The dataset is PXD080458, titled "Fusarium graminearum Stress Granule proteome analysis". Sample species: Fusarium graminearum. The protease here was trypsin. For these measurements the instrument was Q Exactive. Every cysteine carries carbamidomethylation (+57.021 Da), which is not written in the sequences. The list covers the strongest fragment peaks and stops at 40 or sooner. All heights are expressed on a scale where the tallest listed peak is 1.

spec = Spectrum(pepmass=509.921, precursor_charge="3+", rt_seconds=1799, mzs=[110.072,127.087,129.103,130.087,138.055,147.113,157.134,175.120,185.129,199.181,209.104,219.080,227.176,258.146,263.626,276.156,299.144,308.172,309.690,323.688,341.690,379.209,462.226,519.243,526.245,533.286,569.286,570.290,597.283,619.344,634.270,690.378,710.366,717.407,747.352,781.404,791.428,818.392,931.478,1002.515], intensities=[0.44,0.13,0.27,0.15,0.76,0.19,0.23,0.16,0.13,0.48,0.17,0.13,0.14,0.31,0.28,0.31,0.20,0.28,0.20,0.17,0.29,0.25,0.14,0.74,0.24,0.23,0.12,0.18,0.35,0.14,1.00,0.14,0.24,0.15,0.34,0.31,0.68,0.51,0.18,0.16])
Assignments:
110.07	imm. H
129.10	y1-18
130.09	y1-17
147.11	y1
157.13	AI-28 internal
185.13	AI internal
209.10	HA internal
219.08	b2
258.15	y2-18
263.63	b5^2
276.16	y2
299.14	b6^2
308.17	GIH internal
379.21	GIHA internal
519.24	y5
526.25	b5
533.29	b6-64
569.29	a6
570.29	y11^2
597.28	b6
634.27	y6
710.37	b7
717.41	b8-64
747.35	y7
781.40	b8
818.39	y8
931.48	y9
1002.52	y10
Rank 1: AM(+15.99)GIHAIAIDGGEEK, 99%
Mods: oxidation on M2; Calculated monoisotopic mass: 1526.7399 Da; Cleavages seen: 10 of 14; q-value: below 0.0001; Source protein: alcohol dehydrogenase (FUG_LOCUS474722, A0A2H3HJW1); Protein positions: 196-210; Protein's organism: Gibberella zeae; Measured neutral mass: 1526.741 Da; Residues whose order the peaks leave open: A1-M2, G3-I4, G11-E13